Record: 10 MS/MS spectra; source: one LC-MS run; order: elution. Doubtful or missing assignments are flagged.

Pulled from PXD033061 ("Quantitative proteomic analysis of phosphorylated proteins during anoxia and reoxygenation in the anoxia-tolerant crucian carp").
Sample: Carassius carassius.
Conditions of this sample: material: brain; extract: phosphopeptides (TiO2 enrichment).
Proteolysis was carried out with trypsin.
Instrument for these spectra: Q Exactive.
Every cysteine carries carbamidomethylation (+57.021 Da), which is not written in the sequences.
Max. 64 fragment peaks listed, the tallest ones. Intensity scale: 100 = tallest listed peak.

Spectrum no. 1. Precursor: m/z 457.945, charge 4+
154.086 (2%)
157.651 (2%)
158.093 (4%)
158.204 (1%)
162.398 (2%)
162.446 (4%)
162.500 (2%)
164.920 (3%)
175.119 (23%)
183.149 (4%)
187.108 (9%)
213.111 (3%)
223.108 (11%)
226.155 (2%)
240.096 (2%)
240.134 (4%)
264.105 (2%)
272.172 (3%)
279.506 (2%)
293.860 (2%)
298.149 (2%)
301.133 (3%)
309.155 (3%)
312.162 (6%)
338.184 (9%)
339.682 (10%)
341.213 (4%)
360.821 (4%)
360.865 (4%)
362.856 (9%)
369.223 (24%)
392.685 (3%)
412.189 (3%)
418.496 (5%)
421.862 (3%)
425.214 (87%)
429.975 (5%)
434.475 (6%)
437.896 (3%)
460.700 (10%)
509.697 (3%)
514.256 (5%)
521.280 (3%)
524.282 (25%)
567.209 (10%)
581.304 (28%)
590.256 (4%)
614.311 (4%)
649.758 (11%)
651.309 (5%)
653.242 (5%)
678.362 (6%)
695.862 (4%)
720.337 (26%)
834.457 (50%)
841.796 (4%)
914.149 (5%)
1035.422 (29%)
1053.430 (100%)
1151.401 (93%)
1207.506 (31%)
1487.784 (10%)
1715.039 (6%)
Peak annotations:
* 175.119 = y1
* 338.184 = y2
* 425.214 = y3
* 213.111 = y3^2+
* 524.282 = y4
* 581.304 = y5
* 678.362 = y6
* 339.682 = y6^2+
* 514.256 = b4
* 651.309 = b5
* 1151.401 = b9
* 653.242 = b11^2+
* 158.093 = y1-NH3
* 720.337 = b6-H2O
* 509.697 = b8-H2O^2+
* 1053.430 = b9-H3PO4
* 567.209 = b9-H2O^2+
* 1207.506 = b11-H3PO4
* 187.108 = int VS
Suggested sequence: RYHGHSMS[Phospho]DPGVSYR
Estimated confidence: low, 50%
Not ruled out: RYHGHS[Phospho]MSDPGVSYR (low, 45%)
Too few site-determining ions to place the modification firmly.

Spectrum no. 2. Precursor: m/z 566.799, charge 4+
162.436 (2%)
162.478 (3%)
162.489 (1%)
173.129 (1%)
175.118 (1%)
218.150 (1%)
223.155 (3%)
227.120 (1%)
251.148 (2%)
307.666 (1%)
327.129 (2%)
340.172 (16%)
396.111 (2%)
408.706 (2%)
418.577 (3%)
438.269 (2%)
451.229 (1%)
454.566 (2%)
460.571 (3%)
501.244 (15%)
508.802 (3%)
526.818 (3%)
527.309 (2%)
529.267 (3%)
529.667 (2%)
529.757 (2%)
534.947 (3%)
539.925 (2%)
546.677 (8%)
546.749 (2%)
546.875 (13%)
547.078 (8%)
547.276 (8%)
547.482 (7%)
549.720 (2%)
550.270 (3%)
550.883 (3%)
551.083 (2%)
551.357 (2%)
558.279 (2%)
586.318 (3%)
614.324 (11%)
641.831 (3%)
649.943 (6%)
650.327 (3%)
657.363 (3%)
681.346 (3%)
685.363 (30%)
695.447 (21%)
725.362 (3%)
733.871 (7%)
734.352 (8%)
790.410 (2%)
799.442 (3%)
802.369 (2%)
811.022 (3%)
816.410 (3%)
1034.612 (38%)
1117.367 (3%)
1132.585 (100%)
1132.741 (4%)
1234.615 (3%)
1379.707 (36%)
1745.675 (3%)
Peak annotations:
* 438.269 = y3
* 551.357 = y4
* 641.831 = y10^2+
* 1379.707 = y11
* 460.571 = y11^3+
* 733.871 = y12^2+
* 790.410 = y13^2+
* 501.244 = b4
* 614.324 = b5
* 307.666 = b5^2+
* 685.363 = b6
* 681.346 = y11-H2O^2+
* 725.362 = y12-NH3^2+
* 657.363 = a6
* 1132.585 = precursor^2+
* 327.129 = int PN[Deamidated]N
Suggested sequence: DRTQLAISPN[Deamidated]NHEVHIYKK
Estimated confidence: low, 50%
Not ruled out: DRTQLAISPNN[Deamidated]HEVHIYKK (very low, 30%)
Too few site-determining ions to place the modification firmly.

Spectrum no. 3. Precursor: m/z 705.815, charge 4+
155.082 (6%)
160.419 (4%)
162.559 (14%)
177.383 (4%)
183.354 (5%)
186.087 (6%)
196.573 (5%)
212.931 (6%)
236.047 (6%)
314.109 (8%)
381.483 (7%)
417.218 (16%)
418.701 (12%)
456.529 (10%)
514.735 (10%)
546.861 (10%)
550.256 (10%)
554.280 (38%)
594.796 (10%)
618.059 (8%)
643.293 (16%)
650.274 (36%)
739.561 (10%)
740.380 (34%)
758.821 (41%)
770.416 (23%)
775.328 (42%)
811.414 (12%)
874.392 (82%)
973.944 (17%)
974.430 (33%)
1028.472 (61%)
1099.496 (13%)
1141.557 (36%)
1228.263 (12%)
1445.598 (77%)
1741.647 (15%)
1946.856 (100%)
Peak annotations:
* 417.218 = y4
* 554.280 = y5
* 740.380 = y7
* 811.414 = y8
* 1099.496 = y11
* 550.256 = y11^2+
* 643.293 = y13^2+
* 1445.598 = y14
* 758.821 = y15^2+
* 1946.856 = y19
* 973.944 = y19^2+
* 775.328 = b7
* 874.392 = b8
* 1028.472 = b10
* 514.735 = b10^2+
* 1141.557 = b11
* 155.082 = int PG
* 186.087 = int AN
Suggested sequence: KDGEDMVVPGLYACGEAGCASVHGANR
Estimated confidence: high, 90%
Matched intensity: 72%
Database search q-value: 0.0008
Peptide ends: one end was not made by the enzyme
Stretches of unproven order: K1-V7, P9-G10, G15-E16, A17-C19, S21-V22, G24-R27

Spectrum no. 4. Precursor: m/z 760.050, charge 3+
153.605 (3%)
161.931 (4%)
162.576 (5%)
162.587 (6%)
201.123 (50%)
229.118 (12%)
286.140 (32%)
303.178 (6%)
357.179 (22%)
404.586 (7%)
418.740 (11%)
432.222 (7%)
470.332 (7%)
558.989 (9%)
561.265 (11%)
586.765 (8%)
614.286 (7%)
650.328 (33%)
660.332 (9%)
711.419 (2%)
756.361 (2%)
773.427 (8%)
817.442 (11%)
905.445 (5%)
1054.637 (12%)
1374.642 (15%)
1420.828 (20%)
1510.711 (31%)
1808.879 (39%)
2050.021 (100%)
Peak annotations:
* 303.178 = y2
* 432.222 = y3
* 561.265 = y4
* 660.332 = y5
* 773.427 = y6
* 1510.711 = y13
* 1808.879 = y16
* 2050.021 = y19
* 229.118 = b2
* 286.140 = b3
* 357.179 = b4
* 1374.642 = b14-H2O
* 201.123 = a2
Suggested sequence: DLGAIAQVHAEN[Deamidated]GDIIVEEQR
Estimated confidence: high, 85%
Matched intensity: 69%
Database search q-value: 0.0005
Stretches of unproven order: D1-L2, A6-V8, H9-I15, Q20-R21

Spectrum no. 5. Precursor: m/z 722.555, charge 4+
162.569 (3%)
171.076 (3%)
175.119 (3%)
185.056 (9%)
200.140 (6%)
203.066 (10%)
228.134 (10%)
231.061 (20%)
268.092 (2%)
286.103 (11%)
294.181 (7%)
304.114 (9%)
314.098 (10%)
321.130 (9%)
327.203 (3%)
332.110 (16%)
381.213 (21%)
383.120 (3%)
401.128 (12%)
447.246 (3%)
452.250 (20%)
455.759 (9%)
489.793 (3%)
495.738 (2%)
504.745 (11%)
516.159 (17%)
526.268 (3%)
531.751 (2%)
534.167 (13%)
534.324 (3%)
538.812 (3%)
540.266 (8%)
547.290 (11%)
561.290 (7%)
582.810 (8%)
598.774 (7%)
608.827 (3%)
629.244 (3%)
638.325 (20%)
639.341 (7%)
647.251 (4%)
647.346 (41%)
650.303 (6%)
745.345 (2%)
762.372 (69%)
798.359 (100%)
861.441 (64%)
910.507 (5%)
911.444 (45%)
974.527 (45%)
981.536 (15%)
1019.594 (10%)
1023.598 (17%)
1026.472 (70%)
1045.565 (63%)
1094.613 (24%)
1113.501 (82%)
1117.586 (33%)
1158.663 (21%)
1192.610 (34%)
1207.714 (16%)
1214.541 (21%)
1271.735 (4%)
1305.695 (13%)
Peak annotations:
* 294.181 = y2
* 381.213 = y3
* 452.250 = y4
* 638.325 = y5
* 798.359 = y6
* 911.444 = y7
* 1026.472 = y8
* 1113.501 = y9
* 1214.541 = y10
* 598.774 = y10-H2O^2+
* 286.103 = int DTS-H2O
* 304.114 = int DTS
* 314.098 = int DDT-H2O
* 332.110 = int DDT
Suggested sequence: EACREAY[Phospho]N[Deamidated]LVRDDTSDICWASFK
Estimated confidence: high, 85%
Matched intensity: 39%
Stretches of unproven order: E1-D13, F22-K23

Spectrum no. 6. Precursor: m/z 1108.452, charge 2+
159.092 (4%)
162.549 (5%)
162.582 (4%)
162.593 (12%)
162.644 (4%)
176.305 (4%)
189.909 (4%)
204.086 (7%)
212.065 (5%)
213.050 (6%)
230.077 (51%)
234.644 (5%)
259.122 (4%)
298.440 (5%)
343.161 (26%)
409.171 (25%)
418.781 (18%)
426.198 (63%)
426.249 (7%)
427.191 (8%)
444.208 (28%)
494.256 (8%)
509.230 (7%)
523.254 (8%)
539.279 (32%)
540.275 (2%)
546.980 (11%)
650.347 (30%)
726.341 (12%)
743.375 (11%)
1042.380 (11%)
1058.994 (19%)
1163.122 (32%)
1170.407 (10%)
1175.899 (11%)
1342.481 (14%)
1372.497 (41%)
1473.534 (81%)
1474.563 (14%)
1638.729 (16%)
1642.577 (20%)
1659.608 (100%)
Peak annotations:
* 1042.380 = y10
* 1170.407 = y11
* 1372.497 = y13
* 1473.534 = y14
* 1659.608 = y15
* 230.077 = b2
* 343.161 = b3
* 444.208 = b4
* 743.375 = b6
* 1642.577 = y15-NH3
* 212.065 = b2-H2O
* 213.050 = b2-NH3
* 426.198 = b4-H2O
* 427.191 = b4-NH3
* 539.279 = b5-H2O
* 540.275 = b5-NH3
* 726.341 = b6-NH3
* 159.092 = immonium W
Suggested sequence: DNLTLWTSDQQDSEAGDANN with a sodium ion in place of a proton (+21.982 Da); the site is not settled
Estimated confidence: low, 40%

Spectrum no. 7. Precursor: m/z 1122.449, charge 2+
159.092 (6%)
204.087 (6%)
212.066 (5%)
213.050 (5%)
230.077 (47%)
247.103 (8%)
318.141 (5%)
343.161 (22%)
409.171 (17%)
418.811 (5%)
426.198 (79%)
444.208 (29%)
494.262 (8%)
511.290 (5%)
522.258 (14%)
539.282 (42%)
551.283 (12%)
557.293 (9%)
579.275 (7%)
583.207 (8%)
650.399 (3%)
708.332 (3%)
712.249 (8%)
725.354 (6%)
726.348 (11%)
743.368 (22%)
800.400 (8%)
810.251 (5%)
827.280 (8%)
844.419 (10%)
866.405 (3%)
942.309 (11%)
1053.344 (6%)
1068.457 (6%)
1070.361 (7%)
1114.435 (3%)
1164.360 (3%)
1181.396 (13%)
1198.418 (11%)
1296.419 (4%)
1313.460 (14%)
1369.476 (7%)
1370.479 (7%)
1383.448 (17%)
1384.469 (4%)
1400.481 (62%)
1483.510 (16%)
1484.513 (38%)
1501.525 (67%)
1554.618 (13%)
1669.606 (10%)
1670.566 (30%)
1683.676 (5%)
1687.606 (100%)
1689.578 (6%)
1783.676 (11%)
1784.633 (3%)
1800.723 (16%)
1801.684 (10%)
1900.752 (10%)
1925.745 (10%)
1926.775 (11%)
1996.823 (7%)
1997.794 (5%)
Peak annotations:
* 247.103 = y2
* 318.141 = y3
* 712.249 = y7
* 827.280 = y8
* 942.309 = y9
* 1070.361 = y10
* 1198.418 = y11
* 1313.460 = y12
* 1400.481 = y13
* 1501.525 = y14
* 1687.606 = y15
* 230.077 = b2
* 343.161 = b3
* 444.208 = b4
* 557.293 = b5
* 743.368 = b6
* 844.419 = b7
* 1683.676 = b14
* 1926.775 = b17
* 1997.794 = b18
* 810.251 = y8-NH3
* 1053.344 = y10-NH3
* 1181.396 = y11-NH3
* 1296.419 = y12-NH3
* 1383.448 = y13-NH3
* 1483.510 = y14-H2O
* 1484.513 = y14-NH3
* 1669.606 = y15-H2O
* 1670.566 = y15-NH3
* 1783.676 = y16-NH3
* 1996.823 = y18-H2O
* 212.066 = b2-H2O
* 213.050 = b2-NH3
* 426.198 = b4-H2O
* 539.282 = b5-H2O
* 725.354 = b6-H2O
* 726.348 = b6-NH3
* 159.092 = immonium W
Suggested sequence: DNLTLWTSDQQDDEGGEANN, carrying a sodium ion in place of a proton (+21.982 Da) at an undetermined site
Estimated confidence: high, 90%

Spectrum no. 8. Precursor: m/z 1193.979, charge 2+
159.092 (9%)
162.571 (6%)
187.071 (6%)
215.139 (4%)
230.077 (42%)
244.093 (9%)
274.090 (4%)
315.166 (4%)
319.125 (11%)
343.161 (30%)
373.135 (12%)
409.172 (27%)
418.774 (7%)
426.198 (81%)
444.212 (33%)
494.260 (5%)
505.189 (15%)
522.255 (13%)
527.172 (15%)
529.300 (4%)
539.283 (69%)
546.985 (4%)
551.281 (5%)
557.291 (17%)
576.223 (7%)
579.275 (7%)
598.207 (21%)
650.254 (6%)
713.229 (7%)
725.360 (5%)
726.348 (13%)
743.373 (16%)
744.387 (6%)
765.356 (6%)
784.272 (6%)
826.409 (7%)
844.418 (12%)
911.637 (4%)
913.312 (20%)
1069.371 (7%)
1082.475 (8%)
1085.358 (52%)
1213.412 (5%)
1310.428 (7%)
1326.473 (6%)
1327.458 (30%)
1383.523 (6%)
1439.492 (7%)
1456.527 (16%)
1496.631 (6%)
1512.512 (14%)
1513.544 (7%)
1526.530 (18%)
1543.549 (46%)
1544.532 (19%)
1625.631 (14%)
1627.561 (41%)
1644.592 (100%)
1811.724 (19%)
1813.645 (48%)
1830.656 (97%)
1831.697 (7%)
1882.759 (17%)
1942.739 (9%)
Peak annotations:
* 319.125 = y3
* 505.189 = y5
* 576.223 = y6
* 713.229 = y7
* 784.272 = y8
* 913.312 = y9
* 1085.358 = y11
* 1213.412 = y12
* 1327.458 = y13
* 1456.527 = y14
* 1543.549 = y15
* 1644.592 = y16
* 1830.656 = y17
* 230.077 = b2
* 343.161 = b3
* 444.212 = b4
* 557.291 = b5
* 743.373 = b6
* 844.418 = b7
* 1811.724 = b16
* 1882.759 = b17
* 244.093 = y2-H2O
* 1310.428 = y13-NH3
* 1439.492 = y14-NH3
* 1526.530 = y15-NH3
* 1627.561 = y16-NH3
* 1813.645 = y17-NH3
* 426.198 = b4-H2O
* 539.283 = b5-H2O
* 725.360 = b6-H2O
* 726.348 = b6-NH3
* 826.409 = b7-H2O
* 315.166 = a3
* 529.300 = a5
* 187.071 = int GE
* 215.139 = int LT
* 373.135 = int GDEA
* 159.092 = immonium W
Suggested sequence: DNLTLWTSENQGDEADAGEGEN with a sodium ion in place of a proton (+21.982 Da); the site is not settled
Estimated confidence: high, 90%

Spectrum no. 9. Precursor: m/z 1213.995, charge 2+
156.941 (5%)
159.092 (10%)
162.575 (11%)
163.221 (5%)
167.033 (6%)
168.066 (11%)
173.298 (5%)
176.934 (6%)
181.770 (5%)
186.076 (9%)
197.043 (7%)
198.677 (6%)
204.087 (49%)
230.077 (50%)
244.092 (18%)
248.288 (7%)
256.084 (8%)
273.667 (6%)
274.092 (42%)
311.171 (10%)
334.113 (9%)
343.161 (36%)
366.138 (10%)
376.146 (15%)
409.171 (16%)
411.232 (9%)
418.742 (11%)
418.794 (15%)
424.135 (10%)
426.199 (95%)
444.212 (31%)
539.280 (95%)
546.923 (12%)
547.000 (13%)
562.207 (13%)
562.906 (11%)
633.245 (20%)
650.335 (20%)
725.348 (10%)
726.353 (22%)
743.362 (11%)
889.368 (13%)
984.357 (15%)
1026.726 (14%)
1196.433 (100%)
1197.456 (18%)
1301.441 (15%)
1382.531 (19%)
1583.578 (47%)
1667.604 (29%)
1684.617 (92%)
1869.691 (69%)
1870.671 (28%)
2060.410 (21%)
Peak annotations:
* 376.146 = y4
* 562.207 = y6
* 633.245 = y7
* 984.357 = y10
* 1196.433 = y12
* 1583.578 = y16
* 1684.617 = y17
* 1870.671 = y18
* 230.077 = b2
* 343.161 = b3
* 444.212 = b4
* 743.362 = b6
* 244.092 = y2-H2O
* 1667.604 = y17-NH3
* 426.199 = b4-H2O
* 539.280 = b5-H2O
* 725.348 = b6-H2O
* 726.353 = b6-NH3
* 159.092 = immonium W
Suggested sequence: DNLTLWTSDNAPDEAEAGEGGEN, carrying a sodium ion in place of a proton (+21.982 Da) at an undetermined site
Estimated confidence: high, 90%

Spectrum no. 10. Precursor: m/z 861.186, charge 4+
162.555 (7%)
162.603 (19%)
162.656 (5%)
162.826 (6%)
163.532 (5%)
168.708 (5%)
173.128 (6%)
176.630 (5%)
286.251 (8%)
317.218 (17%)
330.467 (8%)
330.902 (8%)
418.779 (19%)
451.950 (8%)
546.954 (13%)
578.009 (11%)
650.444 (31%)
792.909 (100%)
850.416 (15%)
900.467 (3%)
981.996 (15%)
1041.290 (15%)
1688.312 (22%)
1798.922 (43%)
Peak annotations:
* 317.218 = y3
* 792.909 = y15^2+
* 850.416 = y16^2+
* 1798.922 = y17
* 900.467 = b9
Suggested sequence: DKITGQSLGYGFVNYVDPNDADKAINTLN[Deamidated]GLK
Estimated confidence: low, 50%